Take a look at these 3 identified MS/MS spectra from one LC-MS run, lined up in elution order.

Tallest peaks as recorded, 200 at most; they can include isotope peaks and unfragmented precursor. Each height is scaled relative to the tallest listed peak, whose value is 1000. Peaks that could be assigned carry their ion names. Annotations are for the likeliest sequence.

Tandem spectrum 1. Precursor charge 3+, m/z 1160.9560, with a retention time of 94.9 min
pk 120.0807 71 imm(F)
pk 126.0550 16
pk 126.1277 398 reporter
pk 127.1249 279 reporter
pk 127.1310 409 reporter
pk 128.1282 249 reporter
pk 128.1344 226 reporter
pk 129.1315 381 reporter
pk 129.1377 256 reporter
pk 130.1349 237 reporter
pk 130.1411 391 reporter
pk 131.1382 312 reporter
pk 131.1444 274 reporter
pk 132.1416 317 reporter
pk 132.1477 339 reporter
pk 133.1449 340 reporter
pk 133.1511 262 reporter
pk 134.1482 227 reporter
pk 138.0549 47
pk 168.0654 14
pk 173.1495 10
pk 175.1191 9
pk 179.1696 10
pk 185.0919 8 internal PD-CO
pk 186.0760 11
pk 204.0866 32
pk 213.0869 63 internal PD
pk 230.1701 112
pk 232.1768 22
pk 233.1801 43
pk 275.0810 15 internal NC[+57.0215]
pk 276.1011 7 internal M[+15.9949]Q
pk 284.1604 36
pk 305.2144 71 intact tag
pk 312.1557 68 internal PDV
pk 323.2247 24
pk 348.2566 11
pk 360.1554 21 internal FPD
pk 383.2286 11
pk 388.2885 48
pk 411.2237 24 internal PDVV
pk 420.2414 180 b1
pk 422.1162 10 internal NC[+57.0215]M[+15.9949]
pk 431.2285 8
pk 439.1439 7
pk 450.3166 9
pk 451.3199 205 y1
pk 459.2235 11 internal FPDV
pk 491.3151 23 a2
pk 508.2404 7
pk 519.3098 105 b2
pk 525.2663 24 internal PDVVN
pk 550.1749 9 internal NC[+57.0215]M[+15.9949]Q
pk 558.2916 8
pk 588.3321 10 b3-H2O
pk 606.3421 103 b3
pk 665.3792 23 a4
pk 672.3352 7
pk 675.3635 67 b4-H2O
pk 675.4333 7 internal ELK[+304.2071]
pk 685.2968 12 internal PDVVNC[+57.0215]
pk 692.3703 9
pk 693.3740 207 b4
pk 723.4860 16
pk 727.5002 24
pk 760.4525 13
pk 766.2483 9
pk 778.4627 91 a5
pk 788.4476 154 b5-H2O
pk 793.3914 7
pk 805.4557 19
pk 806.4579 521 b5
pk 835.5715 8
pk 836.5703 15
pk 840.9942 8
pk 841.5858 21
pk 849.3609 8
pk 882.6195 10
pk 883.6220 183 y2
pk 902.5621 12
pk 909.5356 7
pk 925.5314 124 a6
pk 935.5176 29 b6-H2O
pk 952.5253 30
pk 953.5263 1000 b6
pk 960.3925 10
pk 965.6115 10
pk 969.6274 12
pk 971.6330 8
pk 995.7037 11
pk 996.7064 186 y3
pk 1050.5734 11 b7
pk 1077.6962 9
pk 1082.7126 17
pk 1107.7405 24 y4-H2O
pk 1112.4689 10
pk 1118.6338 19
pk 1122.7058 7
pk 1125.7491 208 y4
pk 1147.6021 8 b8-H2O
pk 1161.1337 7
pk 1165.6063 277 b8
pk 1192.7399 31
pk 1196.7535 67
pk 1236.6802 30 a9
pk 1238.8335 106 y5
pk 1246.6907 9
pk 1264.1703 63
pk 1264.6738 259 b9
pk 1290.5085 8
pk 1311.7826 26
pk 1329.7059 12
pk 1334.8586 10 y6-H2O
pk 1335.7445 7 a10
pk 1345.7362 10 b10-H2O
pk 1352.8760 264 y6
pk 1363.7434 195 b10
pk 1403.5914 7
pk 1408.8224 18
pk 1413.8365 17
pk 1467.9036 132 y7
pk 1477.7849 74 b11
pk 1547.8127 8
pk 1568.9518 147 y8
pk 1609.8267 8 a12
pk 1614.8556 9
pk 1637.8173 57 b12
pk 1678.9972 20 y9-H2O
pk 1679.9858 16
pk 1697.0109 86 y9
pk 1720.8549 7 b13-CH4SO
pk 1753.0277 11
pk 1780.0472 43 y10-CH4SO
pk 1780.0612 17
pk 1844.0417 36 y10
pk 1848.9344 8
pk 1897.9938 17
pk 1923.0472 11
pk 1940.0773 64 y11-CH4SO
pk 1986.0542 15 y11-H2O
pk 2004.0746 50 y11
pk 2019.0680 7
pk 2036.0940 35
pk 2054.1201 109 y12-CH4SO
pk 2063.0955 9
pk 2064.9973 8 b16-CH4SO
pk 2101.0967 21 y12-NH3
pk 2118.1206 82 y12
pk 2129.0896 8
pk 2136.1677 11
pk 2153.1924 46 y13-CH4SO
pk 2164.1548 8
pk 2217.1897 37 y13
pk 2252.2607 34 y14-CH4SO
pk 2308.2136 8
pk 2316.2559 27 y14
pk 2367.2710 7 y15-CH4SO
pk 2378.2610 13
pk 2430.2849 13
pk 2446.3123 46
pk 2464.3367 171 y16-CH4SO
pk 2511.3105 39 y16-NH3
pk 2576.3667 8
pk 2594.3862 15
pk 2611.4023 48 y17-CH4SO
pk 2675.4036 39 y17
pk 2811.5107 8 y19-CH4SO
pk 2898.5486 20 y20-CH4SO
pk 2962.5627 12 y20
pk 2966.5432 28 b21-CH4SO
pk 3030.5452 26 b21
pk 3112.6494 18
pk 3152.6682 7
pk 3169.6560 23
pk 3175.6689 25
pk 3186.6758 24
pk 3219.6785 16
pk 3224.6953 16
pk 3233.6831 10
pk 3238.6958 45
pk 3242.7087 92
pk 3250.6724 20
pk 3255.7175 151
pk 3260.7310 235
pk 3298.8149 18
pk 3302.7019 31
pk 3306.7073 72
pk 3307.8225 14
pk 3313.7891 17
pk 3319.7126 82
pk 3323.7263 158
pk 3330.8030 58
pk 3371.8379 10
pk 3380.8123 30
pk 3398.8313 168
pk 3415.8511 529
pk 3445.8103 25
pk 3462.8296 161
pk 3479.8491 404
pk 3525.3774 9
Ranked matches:
1. [+304.2071]-DVSSLFPDVVNC[+57.0215]M[+15.9949]QTDNLELK[+304.2071]K[+304.2071] (prob. 99%)
Modifications: a TMTpro tag on the N-terminus, carbamidomethylation on C12, oxidation on M13, a TMTpro tag on K21 and a TMTpro tag on K22
From protein: AP-2 complex subunit beta (Ap2b1, P62944)

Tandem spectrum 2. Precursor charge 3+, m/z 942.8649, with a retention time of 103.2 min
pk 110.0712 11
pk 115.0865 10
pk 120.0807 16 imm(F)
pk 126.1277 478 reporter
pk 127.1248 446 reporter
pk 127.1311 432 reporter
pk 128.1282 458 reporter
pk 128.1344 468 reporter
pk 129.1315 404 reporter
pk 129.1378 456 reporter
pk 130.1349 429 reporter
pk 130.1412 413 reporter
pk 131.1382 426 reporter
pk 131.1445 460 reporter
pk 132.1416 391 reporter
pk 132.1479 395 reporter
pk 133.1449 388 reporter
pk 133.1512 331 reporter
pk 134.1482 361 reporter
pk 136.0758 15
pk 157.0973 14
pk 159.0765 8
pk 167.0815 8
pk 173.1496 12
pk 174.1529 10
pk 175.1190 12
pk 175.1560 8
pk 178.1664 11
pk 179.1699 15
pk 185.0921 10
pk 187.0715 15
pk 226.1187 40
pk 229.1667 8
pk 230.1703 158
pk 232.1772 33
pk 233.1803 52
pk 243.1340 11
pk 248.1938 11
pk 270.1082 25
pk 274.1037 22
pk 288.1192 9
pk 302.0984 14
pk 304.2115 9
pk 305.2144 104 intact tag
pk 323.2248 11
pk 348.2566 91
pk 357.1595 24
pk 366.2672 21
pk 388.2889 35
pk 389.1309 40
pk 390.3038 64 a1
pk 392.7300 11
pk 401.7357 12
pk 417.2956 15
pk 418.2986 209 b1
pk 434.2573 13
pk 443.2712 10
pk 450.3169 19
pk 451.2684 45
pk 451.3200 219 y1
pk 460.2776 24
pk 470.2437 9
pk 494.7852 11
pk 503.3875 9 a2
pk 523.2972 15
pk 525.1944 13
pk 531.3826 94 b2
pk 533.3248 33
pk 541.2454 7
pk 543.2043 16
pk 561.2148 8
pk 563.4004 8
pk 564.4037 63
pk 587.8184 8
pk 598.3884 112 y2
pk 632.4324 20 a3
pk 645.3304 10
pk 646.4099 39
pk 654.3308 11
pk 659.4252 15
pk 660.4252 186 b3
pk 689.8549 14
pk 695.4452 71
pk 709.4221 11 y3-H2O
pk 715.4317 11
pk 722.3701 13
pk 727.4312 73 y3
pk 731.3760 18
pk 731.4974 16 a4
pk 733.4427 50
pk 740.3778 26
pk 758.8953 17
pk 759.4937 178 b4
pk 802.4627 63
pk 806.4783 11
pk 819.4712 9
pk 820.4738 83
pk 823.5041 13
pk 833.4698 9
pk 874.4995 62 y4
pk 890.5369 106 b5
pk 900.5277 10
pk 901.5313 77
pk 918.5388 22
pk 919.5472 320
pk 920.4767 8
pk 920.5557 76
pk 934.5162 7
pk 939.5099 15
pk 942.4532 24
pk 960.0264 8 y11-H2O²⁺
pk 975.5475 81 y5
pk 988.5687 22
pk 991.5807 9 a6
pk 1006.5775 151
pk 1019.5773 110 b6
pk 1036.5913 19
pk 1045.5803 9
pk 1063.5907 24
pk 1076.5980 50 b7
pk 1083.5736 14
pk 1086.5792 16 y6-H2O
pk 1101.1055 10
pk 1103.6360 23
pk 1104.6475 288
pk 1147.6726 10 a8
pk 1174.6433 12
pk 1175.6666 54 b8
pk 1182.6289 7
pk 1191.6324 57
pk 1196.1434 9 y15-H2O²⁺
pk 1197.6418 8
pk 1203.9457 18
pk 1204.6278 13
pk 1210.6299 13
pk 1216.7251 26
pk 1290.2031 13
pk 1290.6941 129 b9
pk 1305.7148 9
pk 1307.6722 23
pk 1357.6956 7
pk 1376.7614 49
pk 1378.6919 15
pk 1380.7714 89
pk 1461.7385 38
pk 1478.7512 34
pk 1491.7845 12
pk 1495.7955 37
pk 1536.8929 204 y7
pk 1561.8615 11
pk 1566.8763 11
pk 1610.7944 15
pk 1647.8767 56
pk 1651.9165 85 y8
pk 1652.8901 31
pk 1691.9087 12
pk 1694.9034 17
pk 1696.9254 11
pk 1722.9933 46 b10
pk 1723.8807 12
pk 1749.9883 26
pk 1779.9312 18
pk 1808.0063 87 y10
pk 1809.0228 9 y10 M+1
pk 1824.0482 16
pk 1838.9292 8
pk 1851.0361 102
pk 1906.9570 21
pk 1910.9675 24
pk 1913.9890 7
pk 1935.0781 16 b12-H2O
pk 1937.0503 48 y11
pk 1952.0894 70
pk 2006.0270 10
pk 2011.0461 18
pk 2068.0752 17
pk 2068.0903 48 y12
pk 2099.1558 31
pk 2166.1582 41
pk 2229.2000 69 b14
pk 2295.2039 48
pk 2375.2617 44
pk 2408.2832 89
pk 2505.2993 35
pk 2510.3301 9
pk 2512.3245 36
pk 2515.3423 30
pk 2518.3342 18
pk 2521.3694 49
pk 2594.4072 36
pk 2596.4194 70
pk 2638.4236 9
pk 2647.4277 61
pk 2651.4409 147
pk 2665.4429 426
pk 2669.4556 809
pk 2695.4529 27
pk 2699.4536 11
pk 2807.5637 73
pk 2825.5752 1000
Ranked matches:
1. [+304.2071]-LLEVMEGVDK[+304.2071]ETFEFK[+304.2071] (prob. 99%)
Modifications: a TMTpro tag on the N-terminus, a TMTpro tag on K10 and a TMTpro tag on K16

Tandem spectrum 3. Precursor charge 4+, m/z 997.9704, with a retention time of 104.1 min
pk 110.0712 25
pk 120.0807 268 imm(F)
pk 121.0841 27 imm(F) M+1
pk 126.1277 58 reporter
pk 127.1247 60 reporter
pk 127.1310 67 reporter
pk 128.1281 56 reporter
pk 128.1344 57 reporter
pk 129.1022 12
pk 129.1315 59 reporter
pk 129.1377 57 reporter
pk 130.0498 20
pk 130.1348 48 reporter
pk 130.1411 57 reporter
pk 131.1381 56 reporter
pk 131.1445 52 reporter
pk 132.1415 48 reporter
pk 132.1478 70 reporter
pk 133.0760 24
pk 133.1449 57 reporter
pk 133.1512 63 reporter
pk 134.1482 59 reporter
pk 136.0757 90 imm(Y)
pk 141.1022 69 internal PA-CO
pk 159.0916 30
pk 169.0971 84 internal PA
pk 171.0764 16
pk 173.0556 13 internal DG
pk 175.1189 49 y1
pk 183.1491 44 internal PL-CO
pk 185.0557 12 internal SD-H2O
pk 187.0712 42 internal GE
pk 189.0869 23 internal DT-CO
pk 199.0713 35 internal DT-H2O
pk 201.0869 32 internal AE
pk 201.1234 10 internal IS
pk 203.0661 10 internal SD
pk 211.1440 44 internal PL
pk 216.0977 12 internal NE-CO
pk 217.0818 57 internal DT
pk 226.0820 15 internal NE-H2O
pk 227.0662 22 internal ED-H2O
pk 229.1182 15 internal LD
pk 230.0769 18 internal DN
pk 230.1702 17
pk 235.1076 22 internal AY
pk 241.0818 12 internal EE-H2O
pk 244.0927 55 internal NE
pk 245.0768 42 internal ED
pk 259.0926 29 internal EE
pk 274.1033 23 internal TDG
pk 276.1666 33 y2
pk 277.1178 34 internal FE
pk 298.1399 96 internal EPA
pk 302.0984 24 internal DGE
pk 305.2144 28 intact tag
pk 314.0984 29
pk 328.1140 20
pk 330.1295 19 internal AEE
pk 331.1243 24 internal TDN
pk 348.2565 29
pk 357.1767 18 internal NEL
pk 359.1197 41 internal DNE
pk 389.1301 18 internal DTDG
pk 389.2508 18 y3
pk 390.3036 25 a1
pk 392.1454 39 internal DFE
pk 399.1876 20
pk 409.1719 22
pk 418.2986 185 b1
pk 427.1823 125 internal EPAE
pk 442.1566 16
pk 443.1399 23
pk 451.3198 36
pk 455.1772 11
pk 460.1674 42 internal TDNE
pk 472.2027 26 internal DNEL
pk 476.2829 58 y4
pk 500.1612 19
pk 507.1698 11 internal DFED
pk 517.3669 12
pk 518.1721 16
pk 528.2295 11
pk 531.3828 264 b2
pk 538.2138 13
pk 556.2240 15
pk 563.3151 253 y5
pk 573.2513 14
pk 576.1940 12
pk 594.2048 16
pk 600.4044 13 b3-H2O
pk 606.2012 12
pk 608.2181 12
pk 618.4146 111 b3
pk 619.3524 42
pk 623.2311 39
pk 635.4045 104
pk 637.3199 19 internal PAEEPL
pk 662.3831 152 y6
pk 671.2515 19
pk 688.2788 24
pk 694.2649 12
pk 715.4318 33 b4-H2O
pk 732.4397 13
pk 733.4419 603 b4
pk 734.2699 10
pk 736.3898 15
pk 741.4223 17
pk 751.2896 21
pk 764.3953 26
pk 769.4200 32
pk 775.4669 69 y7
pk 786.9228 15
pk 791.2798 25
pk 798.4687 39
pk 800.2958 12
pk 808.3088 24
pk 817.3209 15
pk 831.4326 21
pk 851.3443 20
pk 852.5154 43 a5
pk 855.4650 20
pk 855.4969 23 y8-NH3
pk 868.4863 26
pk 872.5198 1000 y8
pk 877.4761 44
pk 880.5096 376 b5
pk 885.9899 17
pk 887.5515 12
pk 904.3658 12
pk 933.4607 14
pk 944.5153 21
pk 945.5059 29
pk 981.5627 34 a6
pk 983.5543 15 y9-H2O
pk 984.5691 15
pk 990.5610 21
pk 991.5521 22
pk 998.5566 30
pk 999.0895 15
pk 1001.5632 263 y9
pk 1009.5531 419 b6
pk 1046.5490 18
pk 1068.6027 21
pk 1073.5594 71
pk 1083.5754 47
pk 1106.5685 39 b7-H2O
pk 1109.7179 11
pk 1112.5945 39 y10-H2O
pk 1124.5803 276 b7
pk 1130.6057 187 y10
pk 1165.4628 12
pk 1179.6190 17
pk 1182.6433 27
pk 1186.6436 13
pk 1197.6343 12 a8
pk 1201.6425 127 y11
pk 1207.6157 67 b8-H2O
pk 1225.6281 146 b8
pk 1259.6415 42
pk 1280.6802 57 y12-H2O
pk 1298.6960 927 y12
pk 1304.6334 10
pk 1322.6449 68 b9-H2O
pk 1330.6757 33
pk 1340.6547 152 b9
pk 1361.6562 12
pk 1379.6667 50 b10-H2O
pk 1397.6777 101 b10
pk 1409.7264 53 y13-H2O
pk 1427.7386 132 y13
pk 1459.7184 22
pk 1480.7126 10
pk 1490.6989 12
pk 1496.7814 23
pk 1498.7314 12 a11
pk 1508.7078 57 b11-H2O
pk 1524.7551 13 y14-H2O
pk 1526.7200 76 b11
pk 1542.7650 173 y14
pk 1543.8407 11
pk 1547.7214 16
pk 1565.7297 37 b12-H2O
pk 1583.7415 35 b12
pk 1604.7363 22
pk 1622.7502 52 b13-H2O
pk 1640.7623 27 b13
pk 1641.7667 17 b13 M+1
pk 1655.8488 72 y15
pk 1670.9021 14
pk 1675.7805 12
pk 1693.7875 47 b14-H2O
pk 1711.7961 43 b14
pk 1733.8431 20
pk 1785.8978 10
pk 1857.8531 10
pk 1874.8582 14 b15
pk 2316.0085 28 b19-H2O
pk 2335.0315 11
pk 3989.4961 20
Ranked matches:
1. [+304.2071]-LISDFEDTDGEGGAYTDNELDEPAEEPLVSSITR (prob. 99%)
Modifications: a TMTpro tag on the N-terminus

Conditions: Organism(s): Rattus norvegicus. Sample conditions: material: hippocampus; time: young adult (8 weeks old at start); tmt mix: ethanol gavage and water gavage rats; fraction: 6. The enzyme used for digestion was trypsin. The experiment used Q Exactive HF as its mass spectrometer.